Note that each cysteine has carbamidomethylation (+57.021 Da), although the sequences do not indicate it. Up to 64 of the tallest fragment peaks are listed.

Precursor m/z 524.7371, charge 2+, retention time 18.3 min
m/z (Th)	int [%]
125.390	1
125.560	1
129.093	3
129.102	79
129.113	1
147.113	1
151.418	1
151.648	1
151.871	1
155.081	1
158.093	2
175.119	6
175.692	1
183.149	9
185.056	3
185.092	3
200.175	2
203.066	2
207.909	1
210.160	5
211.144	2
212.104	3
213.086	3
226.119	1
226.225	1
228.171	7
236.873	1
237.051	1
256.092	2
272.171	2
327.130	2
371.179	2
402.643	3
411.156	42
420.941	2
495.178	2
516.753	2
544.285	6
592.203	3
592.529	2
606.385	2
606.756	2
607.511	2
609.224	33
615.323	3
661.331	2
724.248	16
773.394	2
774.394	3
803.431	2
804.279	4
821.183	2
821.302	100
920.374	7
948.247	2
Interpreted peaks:
129.113: immonium R
158.093: y(1)-17
175.119: y(1)
185.092: PD-28 internal
200.175: a(2)
210.160: b(2)-18
211.144: b(2)-17
213.086: PD internal
228.171: b(2)
327.130: PDN internal
402.643: y(6)-17(2+)
411.156: y(6)(2+)
495.178: y(3)
592.203: y(4)-17
609.224: y(4)
724.248: y(5)
804.279: y(6)-17
821.302: y(6)
920.374: y(7)
Candidates: {"KVPDNCCR": "99%"}
Modifications: only the fixed ones | Mass error: +0.6 ppm | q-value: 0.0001 | From protein: 3-hydroxy-3-methylglutaryl-coenzyme A reductase (HMGCR, P04035) | Protein positions: 363-370 | Organism: Homo sapiens | Measured neutral mass: 1047.460 Da

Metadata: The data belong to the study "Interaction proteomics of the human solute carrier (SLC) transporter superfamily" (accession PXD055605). Sampled organism(s): Homo sapiens. Doxycycline-induced (1 µg/mL, 24 h) tagged SLC in HEK 293 cells; NP-40 lysis, StrepTactin pulldown, SDS elution, SP3 trypsin/Lys-C digestion, C18 stage-tip; label-free nano-LC-MS/MS on Q Exactive with 50 cm C18 column. Conditions of this sample: strain: HEK 293 Jump In T-REx; material: cells; genotype: overexpression of strep-HA-tagged SLC15A3; treatment: doxycycline induction; dose: 1 µg/mL doxycycline; time: 24 h induction; medium: high-glucose DMEM with 10% FBS; extract: StrepTactin affinity purification. Enzymatic digestion was performed using trypsin. Measured on Q Exactive (HCD).